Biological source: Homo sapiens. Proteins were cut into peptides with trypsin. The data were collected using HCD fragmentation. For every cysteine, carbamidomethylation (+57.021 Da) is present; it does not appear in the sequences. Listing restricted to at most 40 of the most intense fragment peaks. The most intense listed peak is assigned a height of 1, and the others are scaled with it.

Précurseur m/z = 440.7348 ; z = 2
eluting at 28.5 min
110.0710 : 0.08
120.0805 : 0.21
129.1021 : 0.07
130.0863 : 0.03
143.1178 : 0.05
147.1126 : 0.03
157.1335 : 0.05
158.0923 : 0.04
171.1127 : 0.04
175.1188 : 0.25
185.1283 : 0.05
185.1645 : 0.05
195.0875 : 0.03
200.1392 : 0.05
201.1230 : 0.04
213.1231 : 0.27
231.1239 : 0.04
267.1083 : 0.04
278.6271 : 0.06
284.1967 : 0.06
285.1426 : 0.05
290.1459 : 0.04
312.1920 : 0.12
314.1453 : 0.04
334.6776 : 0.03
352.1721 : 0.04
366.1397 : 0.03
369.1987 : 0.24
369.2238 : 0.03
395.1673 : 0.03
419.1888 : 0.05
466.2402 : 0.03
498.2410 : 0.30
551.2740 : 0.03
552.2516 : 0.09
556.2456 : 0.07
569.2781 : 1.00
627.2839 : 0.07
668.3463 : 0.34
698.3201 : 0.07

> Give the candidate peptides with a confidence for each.
[Acetyl]-GLVAEGHR, very high, 99%

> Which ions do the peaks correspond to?
  569.2781 y5
  668.3463 y6
  498.2410 y4
  213.1231 b2
  175.1188 y1
  369.1987 y3
  312.1920 b3
  552.2516 y5-NH3
  110.0710 imm H
  284.1967 a3
  285.1426 y5(2+)
  185.1283 a2
  143.1178 int. VA-CO
  352.1721 y3-NH3
  171.1127 int. VA
  158.0923 y1-NH3
  334.6776 y6(2+)
  195.0875 int. GH
  395.1673 int. AEGH

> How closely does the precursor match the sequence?
m/z calculated: 440.7354. Resulting error: -1.4 ppm.

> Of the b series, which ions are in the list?
b2 and b3.